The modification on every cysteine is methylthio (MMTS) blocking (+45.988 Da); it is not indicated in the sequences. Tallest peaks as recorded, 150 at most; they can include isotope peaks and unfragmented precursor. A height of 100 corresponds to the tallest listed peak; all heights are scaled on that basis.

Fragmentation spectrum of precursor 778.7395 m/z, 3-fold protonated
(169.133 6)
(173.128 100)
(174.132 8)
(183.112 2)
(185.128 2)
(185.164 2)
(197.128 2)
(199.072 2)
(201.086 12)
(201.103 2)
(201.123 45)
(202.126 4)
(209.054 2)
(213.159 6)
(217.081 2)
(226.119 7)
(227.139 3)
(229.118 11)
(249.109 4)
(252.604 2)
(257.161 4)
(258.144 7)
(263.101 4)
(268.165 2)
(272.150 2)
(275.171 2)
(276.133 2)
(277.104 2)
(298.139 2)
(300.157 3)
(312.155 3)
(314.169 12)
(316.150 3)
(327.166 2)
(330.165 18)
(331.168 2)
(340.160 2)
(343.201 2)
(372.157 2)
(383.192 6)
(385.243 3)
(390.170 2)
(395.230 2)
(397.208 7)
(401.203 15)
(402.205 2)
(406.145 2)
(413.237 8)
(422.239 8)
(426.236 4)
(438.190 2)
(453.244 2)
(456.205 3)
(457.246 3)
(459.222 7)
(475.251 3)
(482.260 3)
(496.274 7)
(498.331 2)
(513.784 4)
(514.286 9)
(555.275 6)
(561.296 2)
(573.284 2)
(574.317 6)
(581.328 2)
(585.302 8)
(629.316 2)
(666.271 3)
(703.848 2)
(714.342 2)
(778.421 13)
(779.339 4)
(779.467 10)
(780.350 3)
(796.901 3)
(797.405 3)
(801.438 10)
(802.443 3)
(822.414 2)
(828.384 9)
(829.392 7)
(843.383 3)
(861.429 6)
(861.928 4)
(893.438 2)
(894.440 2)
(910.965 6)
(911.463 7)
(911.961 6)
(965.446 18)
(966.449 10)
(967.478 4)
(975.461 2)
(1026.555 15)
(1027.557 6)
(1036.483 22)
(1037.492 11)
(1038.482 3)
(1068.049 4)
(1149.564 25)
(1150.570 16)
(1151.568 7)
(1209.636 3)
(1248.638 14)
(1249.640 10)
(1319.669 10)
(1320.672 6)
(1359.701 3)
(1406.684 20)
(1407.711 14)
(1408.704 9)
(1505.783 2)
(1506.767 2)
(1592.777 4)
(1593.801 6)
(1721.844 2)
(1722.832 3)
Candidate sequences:
  TVEALVESVSAVIAHNEYFQK, 0.99
PTMs: none
Formula: C105H164N26O34
Mass error: +2.7 ppm
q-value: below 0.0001
Protein: Folic acid synthesis protein FOL1 (FOL1, P53848)
Precursor neutral mass: 2333.197 Da
Annotation: a2 (173.128); b2 (201.123); y9 (1149.564); y8 (1036.483); b3 (330.165); y7 (965.446); y9 iso1 (1150.570); b4 (401.203); y10 (1248.638); internal EAL (314.169); internal EA (201.086); internal VE (229.118); y8 iso1 (1037.492); y7 iso1 (966.449); y10 iso1 (1249.640); y11 (1319.669); b5 (514.286); y6 (828.384); y3 (422.239); internal VEAL (413.237); a2 iso1 (174.132); y4 (585.302); b5-H2O (496.274); y16 2+ iso1 (911.463); y2-NH3 (258.144); y9 iso2 (1151.568); y6 iso1 (829.392); y15 2+ (861.429); y11 iso1 (1320.672); b4-H2O (383.192); y16 2+ iso2 (911.961); internal LV (213.159); y16 2+ (910.965); b2 iso1 (202.126); y2-H2O (257.161); y15 2+ iso1 (861.928); internal VEA (300.157); y14 2+ iso1 (797.405); internal VES (316.150); y14 2+ (796.901); b3-H2O (312.155); y15 (1721.844); b3 iso1 (331.168); y13 (1505.783); internal ES-H2O (199.072); y12 2+ (703.848); y2 (275.171); internal FQ (276.133); b4 iso1 (402.205); y5 (714.342); internal AL (185.128); internal LV-CO (185.164); b2-H2O (183.112); internal VES-H2O (298.139); internal ES (217.081)

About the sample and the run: The sample was obtained from Saccharomyces cerevisiae. Sample details: material: whole cell lysate, affinity pulldown eluate; medium: YPD; time: mid-exponential phase. Proteolysis: trypsin. The mass spectrometer was Q Exactive.